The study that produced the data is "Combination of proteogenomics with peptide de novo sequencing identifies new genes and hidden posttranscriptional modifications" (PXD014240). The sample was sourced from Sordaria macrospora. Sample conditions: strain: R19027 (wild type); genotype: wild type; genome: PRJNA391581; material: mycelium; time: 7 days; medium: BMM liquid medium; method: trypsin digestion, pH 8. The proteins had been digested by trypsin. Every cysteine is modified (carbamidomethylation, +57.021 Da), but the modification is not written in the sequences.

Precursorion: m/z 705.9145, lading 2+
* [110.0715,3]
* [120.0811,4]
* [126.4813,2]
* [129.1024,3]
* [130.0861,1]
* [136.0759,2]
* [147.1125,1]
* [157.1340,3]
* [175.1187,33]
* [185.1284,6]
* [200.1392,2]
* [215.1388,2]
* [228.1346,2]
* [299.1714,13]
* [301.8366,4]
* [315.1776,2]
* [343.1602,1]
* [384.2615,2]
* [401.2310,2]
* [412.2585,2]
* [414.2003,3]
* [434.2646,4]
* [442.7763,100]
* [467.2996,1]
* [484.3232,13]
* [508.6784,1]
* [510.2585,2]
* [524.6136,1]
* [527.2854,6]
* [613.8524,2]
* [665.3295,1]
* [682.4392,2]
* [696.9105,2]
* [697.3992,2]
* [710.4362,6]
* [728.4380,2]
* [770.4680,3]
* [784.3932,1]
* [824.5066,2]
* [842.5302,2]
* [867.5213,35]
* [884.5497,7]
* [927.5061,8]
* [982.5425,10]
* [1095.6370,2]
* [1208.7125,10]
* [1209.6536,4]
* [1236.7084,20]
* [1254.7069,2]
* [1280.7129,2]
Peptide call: IANLDPFRPLVR (very strong)
Modifications: none
Chemical formula: C65H107N19O16
Calculated mass: 1409.8143 Da
Explained intensity: 89%
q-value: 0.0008
Species: Sordaria macrospora
Observed mass: 1409.814 Da
Peak labels: y1 = 175.1187 | y4 = 484.3232 | y7 = 884.5497 | y7++ = 442.7763 | y10++ = 613.8524 | b2 = 185.1284 | b3 = 299.1714 | b4 = 412.2585 | b5 = 527.2854 | b8 = 927.5061 | b11 = 1236.7084 | y4-NH3 = 467.2996 | y6-NH3 = 770.4680 | y7-NH3 = 867.5213 | y7-NH3++ = 434.2646 | y8-NH3 = 982.5425 | y9-NH3 = 1095.6370 | y11-NH3 = 1280.7129 | b5-NH3 = 510.2585 | a2 = 157.1340 | a4 = 384.2615 | a11 = 1208.7125 | precursor-H2O++ = 696.9105 | precursor-NH3++ = 697.3992 | internal NL-CO = 200.1392 | internal NL = 228.1346 | internal NLD = 343.1602 | internal PFR = 401.2310 | internal ANLD = 414.2003 | internal PFRPLV = 710.4362 | immonium F = 120.0811